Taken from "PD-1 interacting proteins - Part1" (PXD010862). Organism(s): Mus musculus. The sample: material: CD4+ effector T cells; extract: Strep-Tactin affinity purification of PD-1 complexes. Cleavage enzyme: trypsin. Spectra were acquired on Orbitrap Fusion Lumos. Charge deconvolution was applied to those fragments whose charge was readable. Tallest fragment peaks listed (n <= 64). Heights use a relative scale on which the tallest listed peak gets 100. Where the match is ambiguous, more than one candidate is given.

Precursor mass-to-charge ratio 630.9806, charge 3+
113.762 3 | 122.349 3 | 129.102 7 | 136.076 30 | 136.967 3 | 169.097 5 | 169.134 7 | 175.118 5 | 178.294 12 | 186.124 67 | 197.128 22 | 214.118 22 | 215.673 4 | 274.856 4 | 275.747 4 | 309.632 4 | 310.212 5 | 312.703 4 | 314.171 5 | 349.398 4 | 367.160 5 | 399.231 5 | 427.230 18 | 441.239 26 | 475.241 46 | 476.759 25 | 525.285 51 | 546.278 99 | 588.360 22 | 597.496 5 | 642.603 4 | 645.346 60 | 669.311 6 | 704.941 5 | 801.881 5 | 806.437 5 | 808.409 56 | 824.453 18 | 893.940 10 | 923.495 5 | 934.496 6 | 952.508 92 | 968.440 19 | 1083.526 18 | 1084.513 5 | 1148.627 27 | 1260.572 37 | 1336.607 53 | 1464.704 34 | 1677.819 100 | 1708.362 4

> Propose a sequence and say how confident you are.
NVNVKPGDVC[Carbamidomethyl]YVAGWGR [confident, 99%]

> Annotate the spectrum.
136.076 -> Y immonium, 175.118 -> y1, 186.124 -> a2, 214.118 -> b2, 427.230 -> b4, 475.241 -> y4, 546.278 -> y5, 645.346 -> y6, 808.409 -> y7, 923.495 -> b9, 968.440 -> y8, 1083.526 -> b10, 1336.607 -> y12, 1464.704 -> y13, 1677.819 -> y15

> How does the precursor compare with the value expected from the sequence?
The m/z calculates to 630.9808, so the error is -0.4 ppm.

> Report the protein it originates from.
Granzyme B(G,H) (Gzmb, P04187), residues 133 to 149.